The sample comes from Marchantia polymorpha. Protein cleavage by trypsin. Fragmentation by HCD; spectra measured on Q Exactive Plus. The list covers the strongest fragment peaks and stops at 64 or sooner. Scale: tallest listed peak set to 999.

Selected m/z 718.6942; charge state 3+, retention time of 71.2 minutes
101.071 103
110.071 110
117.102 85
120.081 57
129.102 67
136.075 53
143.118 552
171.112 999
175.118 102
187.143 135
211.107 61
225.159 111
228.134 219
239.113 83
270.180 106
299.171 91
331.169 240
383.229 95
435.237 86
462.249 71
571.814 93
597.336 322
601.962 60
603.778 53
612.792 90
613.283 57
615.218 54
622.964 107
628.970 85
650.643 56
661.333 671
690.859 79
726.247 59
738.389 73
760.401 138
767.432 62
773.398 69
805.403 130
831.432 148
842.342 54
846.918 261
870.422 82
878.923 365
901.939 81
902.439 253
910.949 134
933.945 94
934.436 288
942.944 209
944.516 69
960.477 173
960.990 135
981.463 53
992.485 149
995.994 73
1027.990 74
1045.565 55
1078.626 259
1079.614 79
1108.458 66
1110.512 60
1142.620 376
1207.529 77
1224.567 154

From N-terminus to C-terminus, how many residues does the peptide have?
Length: 19 residues.

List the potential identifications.
VAVQM(ox)NDTHPTLAVPELM(ox)R, probability 0.99

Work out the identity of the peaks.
[(101.071, "imm. Q"), (110.071, "imm. H"), (143.118, "a2"), (171.112, "b2"), (175.118, "y1"), (228.134, "internal VQ"), (239.113, "internal TH"), (270.180, "b3"), (299.171, "y5-64(2+)"), (331.169, "y5(2+)"), (383.229, "internal PTLA"), (435.237, "y3"), (571.814, "y10(2+)"), (597.336, "y5-64"), (628.970, "y16(3+)"), (661.333, "y5"), (690.859, "y12(2+)"), (760.401, "y6"), (773.398, "y14-64(2+)"), (805.403, "y14(2+)"), (831.432, "y7"), (846.918, "y15-64(2+)"), (878.923, "y15(2+)"), (910.949, "y16-64(2+)"), (933.945, "y16-18(2+)"), (934.436, "y16-17(2+)"), (942.944, "y16(2+)"), (944.516, "y8"), (960.477, "y17-64(2+)"), (981.463, "b18-18(2+)"), (992.485, "y17(2+)"), (1027.990, "y18(2+)"), (1045.565, "y9"), (1078.626, "y10-64"), (1142.620, "y10")]